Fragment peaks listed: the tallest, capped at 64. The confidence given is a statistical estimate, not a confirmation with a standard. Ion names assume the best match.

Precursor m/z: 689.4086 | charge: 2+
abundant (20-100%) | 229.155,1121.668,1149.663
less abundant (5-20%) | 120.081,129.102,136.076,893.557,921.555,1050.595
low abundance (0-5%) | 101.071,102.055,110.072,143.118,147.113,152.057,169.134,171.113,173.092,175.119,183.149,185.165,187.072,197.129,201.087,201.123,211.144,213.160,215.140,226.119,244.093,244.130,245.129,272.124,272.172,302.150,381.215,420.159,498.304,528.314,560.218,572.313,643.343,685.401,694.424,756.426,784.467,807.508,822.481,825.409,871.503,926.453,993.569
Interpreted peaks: {"y2+": 229.155, "a11+": 1121.668, "b11+": 1149.663, "b10+": 1050.595, "LG-CO internal": 143.118, "a2+": 201.123, "Imm-E": 102.055, "b4+": 498.304, "LG internal": 171.113, "b7+": 807.508, "b9+": 993.569, "GEG internal": 244.093, "y2-H2O+": 211.144, "VL internal": 213.160, "PV-CO internal": 169.134, "PV internal": 197.129, "VL-CO internal": 185.165, "GE internal": 187.072, "b6+": 694.424}
Proposed peptide: IDLRPVLGEGVPI (confidence 99%)
Chemical formula: C63H108N16O18
Calculated monoisotopic mass: 1376.8028 Da
Error: -0.1 ppm
Matched intensity: 67%
Bond coverage: 6 of 12
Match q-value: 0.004
Protein: Cullin-associated NEDD8-dissociated protein 1 (Cand1, Q6ZQ38)
Taxon: Mus musculus
Measured neutral mass: 1376.803 Da
Order taken from the database: I1-R4, P5-V6, G8-E9, P12-I13

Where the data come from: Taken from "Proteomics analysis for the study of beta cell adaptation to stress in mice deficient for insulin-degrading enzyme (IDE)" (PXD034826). Source species: Mus musculus. Conditions of this sample: strain: NOD; material: pancreatic islets. The digestion used trypsin. Instrument used: timsTOF. Peaks come from MaxQuant's processed lists, in which most multiply charged fragments are given as 1+.